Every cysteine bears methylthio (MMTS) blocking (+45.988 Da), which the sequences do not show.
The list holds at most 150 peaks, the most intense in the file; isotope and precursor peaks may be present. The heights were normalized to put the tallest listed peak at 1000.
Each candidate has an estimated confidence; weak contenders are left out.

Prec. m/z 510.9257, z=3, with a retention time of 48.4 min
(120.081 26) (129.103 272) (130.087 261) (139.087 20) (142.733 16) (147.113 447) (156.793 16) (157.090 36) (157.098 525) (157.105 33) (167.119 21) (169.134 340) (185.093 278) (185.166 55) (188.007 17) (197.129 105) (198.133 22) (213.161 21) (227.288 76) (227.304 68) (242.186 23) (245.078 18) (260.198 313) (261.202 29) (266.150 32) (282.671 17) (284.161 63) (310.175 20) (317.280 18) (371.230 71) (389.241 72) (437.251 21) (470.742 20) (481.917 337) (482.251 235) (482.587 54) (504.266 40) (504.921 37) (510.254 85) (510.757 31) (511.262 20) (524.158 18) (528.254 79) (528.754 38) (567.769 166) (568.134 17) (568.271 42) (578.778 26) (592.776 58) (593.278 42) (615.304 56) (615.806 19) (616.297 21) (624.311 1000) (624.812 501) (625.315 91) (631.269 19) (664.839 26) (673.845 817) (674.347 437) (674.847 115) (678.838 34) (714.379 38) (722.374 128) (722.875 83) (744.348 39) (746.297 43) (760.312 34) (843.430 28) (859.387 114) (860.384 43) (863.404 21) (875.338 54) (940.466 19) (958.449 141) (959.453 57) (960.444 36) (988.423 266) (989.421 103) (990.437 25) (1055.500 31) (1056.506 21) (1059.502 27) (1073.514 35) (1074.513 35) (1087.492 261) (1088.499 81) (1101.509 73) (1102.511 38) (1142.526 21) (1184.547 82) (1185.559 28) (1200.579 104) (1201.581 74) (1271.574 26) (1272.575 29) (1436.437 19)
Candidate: SPVLDRTEEDELK
Estimated probability: 99%
Modifications: none; Molecular formula: C64H107N17O26; Calculated monoisotopic mass: 1529.7573 Da; Bond coverage: 9 of 12; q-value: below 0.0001; Order not shown by the fragments: D5-R6, T7-E9
Ions assigned: 129.103: y1-H2O, 130.087: y1-NH3, 147.113: y1, 157.098: a2, 169.134: internal PV-CO, 185.093: b2, 185.166: internal VL-CO, 197.129: internal PV, 198.133: internal PV M+1, 213.161: internal VL, 242.186: y2-H2O, 245.078: internal ED, 260.198: y2, 261.202: y2 M+1, 266.150: b3-H2O, 284.161: b3, 371.230: y3-H2O, 389.241: y3, 481.917: y12^3, 482.251: y12^3 M+1, 482.587: y12^3 M+2, 504.266: y4, 504.921: parent-H2O^3, 567.769: y9^2, 568.271: y9^2 M+1, 615.304: y5-H2O, 624.311: y10^2, 624.812: y10^2 M+1, 625.315: y10^2 M+2, 664.839: y11-H2O^2, 673.845: y11^2, 674.347: y11^2 M+1, 674.847: y11^2 M+2, 722.374: y12^2, 722.875: y12^2 M+1, 744.348: y6-H2O, 863.404: y7, 1142.526: b10, 1271.574: b11, 1272.575: b11 M+1

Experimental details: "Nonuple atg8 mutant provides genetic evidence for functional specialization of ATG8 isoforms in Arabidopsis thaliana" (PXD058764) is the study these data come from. Source species: Arabidopsis thaliana. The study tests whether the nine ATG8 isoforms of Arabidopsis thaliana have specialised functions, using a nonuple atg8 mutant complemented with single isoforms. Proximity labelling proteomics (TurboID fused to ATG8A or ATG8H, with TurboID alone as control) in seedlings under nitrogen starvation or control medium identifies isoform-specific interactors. Conditions of this sample: strain: Col-0; material: seedlings, 7-day-old; extract: streptavidin pull-down of biotinylated proteins, on-bead trypsin digest. Cleavage enzyme: trypsin. Precursors were fragmented using HCD; instrument: Orbitrap Exploris 480.